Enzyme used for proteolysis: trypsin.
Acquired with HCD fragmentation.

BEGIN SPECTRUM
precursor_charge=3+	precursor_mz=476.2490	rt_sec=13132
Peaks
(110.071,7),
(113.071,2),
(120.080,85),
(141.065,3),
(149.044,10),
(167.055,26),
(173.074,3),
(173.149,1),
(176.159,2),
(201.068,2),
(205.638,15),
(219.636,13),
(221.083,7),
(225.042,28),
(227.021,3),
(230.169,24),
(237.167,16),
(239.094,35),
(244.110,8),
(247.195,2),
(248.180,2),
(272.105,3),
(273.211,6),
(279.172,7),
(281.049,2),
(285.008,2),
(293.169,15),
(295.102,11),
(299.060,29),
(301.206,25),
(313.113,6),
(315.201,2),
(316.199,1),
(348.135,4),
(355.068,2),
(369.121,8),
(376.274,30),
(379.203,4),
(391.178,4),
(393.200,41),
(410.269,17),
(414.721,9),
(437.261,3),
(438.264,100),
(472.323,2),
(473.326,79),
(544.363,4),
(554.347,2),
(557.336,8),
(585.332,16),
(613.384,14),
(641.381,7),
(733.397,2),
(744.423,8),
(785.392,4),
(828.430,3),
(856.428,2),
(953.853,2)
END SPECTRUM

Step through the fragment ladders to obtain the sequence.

The precursor sits at m/z 476.2490 with charge 3+, so the neutral mass is 1425.725 Da.

From the C-terminus, the y series, with water plus one proton (19.018) as its origin:
y1 376.274: +357.256 = K(+229.16)
y2 473.326: +97.052 = P
y3 544.363: +71.037 = A
What is left from the last y ion to MH+: 882.37 = a gap that this step does not resolve

b ions read from the N-terminal end; the starting point is a proton (1.007):
b1 301.206: +300.199 = A with the terminal +229.16
b2 438.264: +137.058 = H
b3 585.332: +147.068 = F

From b 585.332, y 544.363 and the neutral mass: 298.04 = a gap that this step does not resolve

Together the steps give [TMT6plex]-AHF[298.04]APK[TMT6plex], with each open stretch written as its mass.

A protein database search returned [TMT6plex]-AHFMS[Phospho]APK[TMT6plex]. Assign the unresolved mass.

298.04: MS[Phospho], 298.039 by calculation
Total: 1425.725 Da calculated, 1425.725 Da from the precursor.

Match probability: 99%
What each peak is: 438.264 b2, 120.080 F immonium, 473.326 y2, 393.200 b5-H3PO4^2+, 376.274 y1, 301.206 b1, 230.169 cleaved tag, 410.269 a2, 237.167 y2^2+, 585.332 b3, 293.169 b3^2+, 613.384 y4-H3PO4, 219.636 b2^2+, 557.336 a3, 744.423 y5-H3PO4, 110.071 H immonium, 273.211 a1, 544.363 y3, 785.392 b5-H3PO4, 856.428 b6-H3PO4